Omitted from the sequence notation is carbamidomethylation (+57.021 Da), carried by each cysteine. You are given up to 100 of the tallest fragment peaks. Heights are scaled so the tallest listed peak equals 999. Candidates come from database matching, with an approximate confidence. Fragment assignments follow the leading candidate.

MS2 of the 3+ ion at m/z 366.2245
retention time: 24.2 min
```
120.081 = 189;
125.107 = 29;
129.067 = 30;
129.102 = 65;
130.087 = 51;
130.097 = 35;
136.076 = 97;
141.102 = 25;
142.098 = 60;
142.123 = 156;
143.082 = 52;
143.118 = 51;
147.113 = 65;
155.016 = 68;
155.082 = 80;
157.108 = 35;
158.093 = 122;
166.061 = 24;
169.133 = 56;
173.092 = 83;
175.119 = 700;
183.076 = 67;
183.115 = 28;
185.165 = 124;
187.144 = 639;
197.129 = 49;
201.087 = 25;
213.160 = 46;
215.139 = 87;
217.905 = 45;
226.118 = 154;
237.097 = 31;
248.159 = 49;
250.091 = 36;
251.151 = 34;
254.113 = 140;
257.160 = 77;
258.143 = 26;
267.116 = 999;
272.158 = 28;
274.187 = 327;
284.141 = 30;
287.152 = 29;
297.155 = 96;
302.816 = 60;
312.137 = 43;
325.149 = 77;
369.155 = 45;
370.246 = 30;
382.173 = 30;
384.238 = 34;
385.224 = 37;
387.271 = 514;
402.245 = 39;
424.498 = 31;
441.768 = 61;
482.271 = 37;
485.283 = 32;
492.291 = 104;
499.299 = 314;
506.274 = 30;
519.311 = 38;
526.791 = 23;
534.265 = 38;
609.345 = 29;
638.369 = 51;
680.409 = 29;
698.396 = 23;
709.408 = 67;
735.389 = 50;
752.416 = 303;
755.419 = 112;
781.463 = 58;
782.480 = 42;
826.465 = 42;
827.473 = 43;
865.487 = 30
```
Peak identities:
175.119: y1 +R
274.187: y2 +V
402.245: y3 +Q
499.299: y4 +P
385.224: y6^2 +NR
441.768: y7^2 +I
492.291: y8^2 +T
215.139: b2 +IT
157.108: y1-H2O
158.093: y1-NH3
257.160: y2-NH3
384.238: y3-H2O
482.271: y4-NH3
638.369: y5-NH3
752.416: y6-NH3
197.129: b2-H2O
187.144: a2
485.283: TINR internal
Candidate: ITINRPQVR
Conf.: confident
Modified residues: none | Monoisotopic mass: 1095.6513 Da | Explained intensity: 39% | Bond coverage: 7 of 8 | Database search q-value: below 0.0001 | Species: Proteus mirabilis | Precursor neutral mass: 1095.652 Da

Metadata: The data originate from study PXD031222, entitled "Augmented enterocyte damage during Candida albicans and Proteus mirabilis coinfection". Species in the dataset: Candida albicans and Proteus mirabilis HI4320. Sample conditions: strain: HI4320; medium: KBM cell culture medium; treatment: none (unconditioned medium); time: 5 h. enzyme=trypsin. Tandem mass spectra were obtained on Q Exactive HF.